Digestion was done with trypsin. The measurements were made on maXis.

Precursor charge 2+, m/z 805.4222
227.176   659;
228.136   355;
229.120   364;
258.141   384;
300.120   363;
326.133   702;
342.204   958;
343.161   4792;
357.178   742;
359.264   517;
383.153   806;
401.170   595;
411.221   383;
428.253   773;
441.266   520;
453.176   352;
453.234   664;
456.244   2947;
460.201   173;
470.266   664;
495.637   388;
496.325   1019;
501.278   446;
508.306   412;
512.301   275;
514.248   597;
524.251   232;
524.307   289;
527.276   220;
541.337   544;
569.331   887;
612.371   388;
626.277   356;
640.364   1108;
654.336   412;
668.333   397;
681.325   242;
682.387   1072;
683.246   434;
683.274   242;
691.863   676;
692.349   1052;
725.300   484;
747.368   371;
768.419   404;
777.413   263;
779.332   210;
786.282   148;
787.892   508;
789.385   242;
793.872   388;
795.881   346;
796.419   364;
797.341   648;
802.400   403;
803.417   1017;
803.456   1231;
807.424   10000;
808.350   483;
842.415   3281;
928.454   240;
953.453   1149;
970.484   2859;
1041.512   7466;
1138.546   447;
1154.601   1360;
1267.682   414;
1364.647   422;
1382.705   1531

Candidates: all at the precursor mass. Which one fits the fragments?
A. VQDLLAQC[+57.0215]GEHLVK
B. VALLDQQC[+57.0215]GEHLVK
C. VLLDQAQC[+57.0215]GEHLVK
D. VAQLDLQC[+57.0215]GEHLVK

A, VQDLLAQC[+57.0215]GEHLVK. Match counts for b and y ions: 18 for A, 10 for B, 12 for C and 10 for D.

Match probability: 99%
Ions assigned:
internal-LL	227.176
b2	228.136
internal-DL	229.120
b3-NH3	326.133
internal-DLL	342.204
b3	343.161
internal-QDL	357.178
y3	359.264
a4	428.253
b4	456.244
y4	496.325
a5	541.337
b5	569.331
a6	612.371
b6	640.364
y6	682.387
y12++	691.863
y13-NH3++	747.368
b7	768.419
precursor-H2O++	796.419
y7	842.415
b8	928.454
y8-NH3	953.453
y8	970.484
y9	1041.512
y10	1154.601
y11	1267.682
b12	1364.647
y12	1382.705